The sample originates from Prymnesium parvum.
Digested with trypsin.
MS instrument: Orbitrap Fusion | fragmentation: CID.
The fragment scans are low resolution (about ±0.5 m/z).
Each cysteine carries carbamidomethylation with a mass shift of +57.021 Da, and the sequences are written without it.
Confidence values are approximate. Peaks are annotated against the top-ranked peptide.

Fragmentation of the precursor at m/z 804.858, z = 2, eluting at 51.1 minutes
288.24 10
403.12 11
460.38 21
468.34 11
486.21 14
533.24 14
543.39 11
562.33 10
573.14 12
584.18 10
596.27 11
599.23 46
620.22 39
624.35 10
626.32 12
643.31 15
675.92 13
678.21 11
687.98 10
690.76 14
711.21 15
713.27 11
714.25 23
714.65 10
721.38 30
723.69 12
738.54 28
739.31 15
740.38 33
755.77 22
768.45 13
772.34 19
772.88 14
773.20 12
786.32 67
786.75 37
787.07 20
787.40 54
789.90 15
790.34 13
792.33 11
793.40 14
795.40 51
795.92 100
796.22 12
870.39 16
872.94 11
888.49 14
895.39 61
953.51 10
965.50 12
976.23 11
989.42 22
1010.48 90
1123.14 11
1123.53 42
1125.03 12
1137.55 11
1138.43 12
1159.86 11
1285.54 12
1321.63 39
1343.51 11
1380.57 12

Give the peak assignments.
y2 288.24
y3 403.12
y4 460.38
y5 620.22
y6 721.38
y8 895.39
y9 1010.48
y10 1123.53
y10++ 562.33
y11++ 626.32
y12 1380.57
b4 486.21
b5 599.23
b6 714.25
b8 888.49
b9 989.42
b12 1321.63
y7-H2O 790.34
b4-H2O 468.34
b8-H2O 870.39
precursor-H2O++ 795.92

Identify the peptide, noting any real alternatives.
VEEQLDSSTCGDLR (99%)

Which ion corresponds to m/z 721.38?
m/z 721.38, ion y6, the last 6 residues (TCGDLR), charge 1+.

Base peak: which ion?
m/z 795.92 is precursor-H2O++: the whole peptide after loss of water.